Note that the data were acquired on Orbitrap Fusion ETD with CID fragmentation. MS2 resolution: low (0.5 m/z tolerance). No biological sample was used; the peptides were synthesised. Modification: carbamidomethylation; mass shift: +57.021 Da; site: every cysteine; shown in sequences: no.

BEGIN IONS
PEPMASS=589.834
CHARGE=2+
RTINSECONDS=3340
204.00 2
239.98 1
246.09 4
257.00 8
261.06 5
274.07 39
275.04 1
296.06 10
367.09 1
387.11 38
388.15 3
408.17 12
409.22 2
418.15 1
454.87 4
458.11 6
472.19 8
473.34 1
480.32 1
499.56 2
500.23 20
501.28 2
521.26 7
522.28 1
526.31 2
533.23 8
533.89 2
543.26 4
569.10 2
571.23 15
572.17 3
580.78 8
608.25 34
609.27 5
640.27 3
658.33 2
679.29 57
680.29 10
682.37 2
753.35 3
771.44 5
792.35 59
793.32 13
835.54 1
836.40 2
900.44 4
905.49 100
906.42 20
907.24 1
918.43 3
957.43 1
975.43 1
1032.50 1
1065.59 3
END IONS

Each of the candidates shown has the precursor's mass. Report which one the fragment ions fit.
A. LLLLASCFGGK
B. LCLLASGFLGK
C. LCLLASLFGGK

C.

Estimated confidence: 99%
Assigned peaks:
ion	m/z
y3	261.06
y4	408.17
y5	521.26
y6	608.25
y7	679.29
y8	792.35
y9	905.49
y10	1065.59
y10(2+)	533.23
b2	274.07
b3	387.11
b4	500.23
b5	571.23
b6	658.33
b7	771.44
b8	918.43
b9	975.43
b10	1032.50
b2-NH3	257.00
b6-H2O	640.27
b7-H2O	753.35
b8-H2O	900.44
b9-H2O	957.43
a2	246.09
a4	472.19
a5	543.26
y6-H2O(2+) or y6-NH3(2+)	296.06
p-H2O(2+)	580.78
b3 M+1	388.15
y4 M+1	409.22
b4 M+1	501.28
y5 M+1	522.28
b5 M+1	572.17
y6 M+1	609.27
y7 M+1	680.29
y8 M+1	793.32
y9 M+1	906.42